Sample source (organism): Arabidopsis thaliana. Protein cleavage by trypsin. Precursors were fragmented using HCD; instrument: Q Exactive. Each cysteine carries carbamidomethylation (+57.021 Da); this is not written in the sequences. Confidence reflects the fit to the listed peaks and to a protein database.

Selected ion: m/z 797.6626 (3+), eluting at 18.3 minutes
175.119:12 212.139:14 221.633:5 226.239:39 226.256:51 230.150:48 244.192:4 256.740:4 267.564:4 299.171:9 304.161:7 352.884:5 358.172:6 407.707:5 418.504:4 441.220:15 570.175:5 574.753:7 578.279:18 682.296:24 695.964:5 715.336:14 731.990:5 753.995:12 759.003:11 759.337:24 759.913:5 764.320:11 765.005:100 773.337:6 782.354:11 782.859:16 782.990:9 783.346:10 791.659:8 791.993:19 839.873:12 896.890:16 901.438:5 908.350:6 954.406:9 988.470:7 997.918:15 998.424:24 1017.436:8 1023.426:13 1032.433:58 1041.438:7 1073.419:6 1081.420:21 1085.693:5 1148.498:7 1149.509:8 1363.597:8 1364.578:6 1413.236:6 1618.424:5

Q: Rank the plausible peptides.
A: TKS[+79.9663]SDNDSISQCSSVHHHER, highly likely, 90%; alternatively TKSS[+79.9663]DNDSISQCSSVHHHER, less likely, 5%
The doubt is over which residue is modified.

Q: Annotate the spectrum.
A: 175.119 [y1], 304.161 [y2], 441.220 [y3], 578.279 [y4], 715.336 [y5], 358.172 [y5(2+)], 407.707 [y6(2+)], 901.438 [y7], 988.470 [y8], 1148.498 [y9], 574.753 [y9(2+)], 1363.597 [y11], 682.296 [y11(2+)], 782.354 [y13(2+)], 839.873 [y14(2+)], 896.890 [y15(2+)], 954.406 [y16(2+)], 997.918 [y17(2+)], 1081.420 [y18(2+)], 230.150 [b2], 1032.433 [y18-H3PO4(2+)], 212.139 [b2-H2O], 299.171 [b3-H3PO4], 765.005 [precursor-H3PO4(3+)], 791.659 [precursor-H2O(3+)], 791.993 [precursor-NH3(3+)], 782.859 [y13(2+) M+1], 998.424 [y17(2+) M+1], 1149.509 [y9 M+1]

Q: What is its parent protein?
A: non-specific serine/threonine protein kinase (At3g59110, Q0WPA7), residues 112 to 131; number of other genes with the same peptide: 1.

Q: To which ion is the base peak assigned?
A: m/z 765.005 is precursor-H3PO4(3+): the whole peptide after loss of phosphoric acid.

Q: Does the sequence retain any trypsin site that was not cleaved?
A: Count: 1. Location: after K2.